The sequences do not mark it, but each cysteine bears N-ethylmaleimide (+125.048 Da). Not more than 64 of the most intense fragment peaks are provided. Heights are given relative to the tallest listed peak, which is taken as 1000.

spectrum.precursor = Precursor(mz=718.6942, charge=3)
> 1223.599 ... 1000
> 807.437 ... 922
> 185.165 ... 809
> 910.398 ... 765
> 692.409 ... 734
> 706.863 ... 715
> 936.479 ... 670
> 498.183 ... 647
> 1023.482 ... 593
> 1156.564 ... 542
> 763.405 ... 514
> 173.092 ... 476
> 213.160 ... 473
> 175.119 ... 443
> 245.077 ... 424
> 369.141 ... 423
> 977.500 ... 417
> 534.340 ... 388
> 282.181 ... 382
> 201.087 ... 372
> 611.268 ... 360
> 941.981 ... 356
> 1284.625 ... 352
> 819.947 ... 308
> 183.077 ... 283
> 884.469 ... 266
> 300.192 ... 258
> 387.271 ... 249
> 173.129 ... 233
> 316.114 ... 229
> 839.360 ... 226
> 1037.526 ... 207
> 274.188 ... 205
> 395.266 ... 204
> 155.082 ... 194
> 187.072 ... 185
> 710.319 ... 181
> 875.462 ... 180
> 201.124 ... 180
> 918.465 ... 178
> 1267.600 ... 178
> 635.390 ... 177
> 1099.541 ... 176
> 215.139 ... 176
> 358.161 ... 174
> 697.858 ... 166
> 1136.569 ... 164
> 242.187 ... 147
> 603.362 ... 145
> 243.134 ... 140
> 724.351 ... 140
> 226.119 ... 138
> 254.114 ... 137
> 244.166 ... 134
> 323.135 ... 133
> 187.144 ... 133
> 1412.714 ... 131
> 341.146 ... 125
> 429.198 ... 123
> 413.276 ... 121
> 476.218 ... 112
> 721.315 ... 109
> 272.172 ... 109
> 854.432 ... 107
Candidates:
1. EAADELLKQGYEDGTFLVR (99%)
Mods: none
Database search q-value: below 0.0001
Taxon: Drosophila melanogaster
Neutral mass: 2153.061 Da
Assigned peaks: a2 = 173.092, y1 = 175.119, b2-H2O = 183.077, int. AD = 187.072, b2 = 201.087, int. EL-CO = 215.139, int. LK = 242.187, int. EL = 243.134, int. DE = 245.077, b3-H2O = 254.114, y2 = 274.188, int. ADE = 316.114, int. DEL = 358.161, b4-H2O = 369.141, y3 = 387.271, int. ADEL = 429.198, b5-H2O = 498.183, y4 = 534.340, b6-H2O = 611.268, y5 = 635.390, y6 = 692.409, y12-H2O(2+) = 697.858, y12(2+) = 706.863, b7-H2O = 724.351, y13(2+) = 763.405, y7 = 807.437, y14(2+) = 819.947, y15-H2O(2+) = 875.462, y15(2+) = 884.469, y8-H2O = 918.465, y8 = 936.479, y16(2+) = 941.981, y17(2+) = 977.500, b10-H2O = 1037.526, y9 = 1099.541, y10 = 1156.564, y11-NH3 = 1267.600, y11 = 1284.625, y12 = 1412.714
Likely also present: IVSIIAESFCTK (2+, m/z 718.38): b2 = 213.160, b3 = 300.192, b4 = 413.276, y3 = 476.218, y5 = 710.319, y6 = 839.360, y7 = 910.398, y8 = 1023.482, y9 = 1136.569, y10 = 1223.599

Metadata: The sample was obtained from Drosophila melanogaster. Sample conditions: strain: S2R+; material: cells; genotype: control knockdown (lacZ dsRNA). The enzyme used for digestion was trypsin. Instrument = Q Exactive Plus; fragmentation = HCD.